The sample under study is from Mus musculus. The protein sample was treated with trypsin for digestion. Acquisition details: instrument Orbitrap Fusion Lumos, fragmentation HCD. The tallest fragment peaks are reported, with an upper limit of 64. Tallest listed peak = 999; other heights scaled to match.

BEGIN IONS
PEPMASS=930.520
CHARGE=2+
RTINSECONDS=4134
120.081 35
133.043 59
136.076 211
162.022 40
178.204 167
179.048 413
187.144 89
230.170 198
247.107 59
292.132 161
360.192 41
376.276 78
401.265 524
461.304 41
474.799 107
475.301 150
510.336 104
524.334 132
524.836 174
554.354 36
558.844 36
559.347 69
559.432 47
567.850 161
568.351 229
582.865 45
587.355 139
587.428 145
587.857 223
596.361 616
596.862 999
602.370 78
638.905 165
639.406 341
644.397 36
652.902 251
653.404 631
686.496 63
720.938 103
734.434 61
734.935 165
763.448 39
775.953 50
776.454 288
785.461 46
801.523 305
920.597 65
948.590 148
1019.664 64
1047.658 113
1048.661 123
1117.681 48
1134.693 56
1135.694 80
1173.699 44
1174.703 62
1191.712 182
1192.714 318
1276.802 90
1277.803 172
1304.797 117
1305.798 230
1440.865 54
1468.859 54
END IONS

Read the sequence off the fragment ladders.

A precursor at m/z 930.520 with charge 2+ means a neutral mass of 1859.025 Da.

b series (read from the N-terminus; start 1.007, a proton):
b1 587.428: +586.421 = K(+229.16) with the terminal +229.16
b2 686.496: +99.068 = V
b3 801.523: +115.027 = D
b4 948.590: +147.067 = F
b5 1047.658: +99.068 = V
b6 1134.693: +87.035 = S
b7 1191.712: +57.019 = G
b8 1304.797: +113.085 = L/I
How far from the last b ion to MH+ minus water? 537.23 = residues not identified by this step

The steps fix [TMT6plex]-K[TMT6plex]VDFVSGL<537.23>, where a mass stands for residues that they leave open. Any L could be I.

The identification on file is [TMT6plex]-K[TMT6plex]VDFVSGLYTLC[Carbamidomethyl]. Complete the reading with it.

The gap of 537.23 is YTLC[Carbamidomethyl], calculated 537.226.
Calculated mass 1859.027 Da; observed 1859.025 Da.

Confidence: near certain
Fragment matches:
mz,ion
179.048,y1 +C[Carbamidomethyl]
292.132,y2 +L
587.428,b1 +[TMT6plex]-K[TMT6plex]
686.496,b2 +V
801.523,b3 +D
948.590,b4 +F
1047.658,b5 +V
1134.693,b6 +S
567.850,b6^2
1191.712,b7 +G
596.361,b7^2
1304.797,b8 +L
652.902,b8^2
734.434,b9^2 +Y
558.844,b6-18^2
1173.699,b7-18
587.355,b7-18^2
775.953,b10-18^2
559.432,a1
920.597,a4
1019.664,a5
1276.802,a8
120.081,F immonium
133.043,C(cam) immonium
136.076,Y immonium
230.170,tag ion
1048.661,b5 M+1
1174.703,b7-18 M+1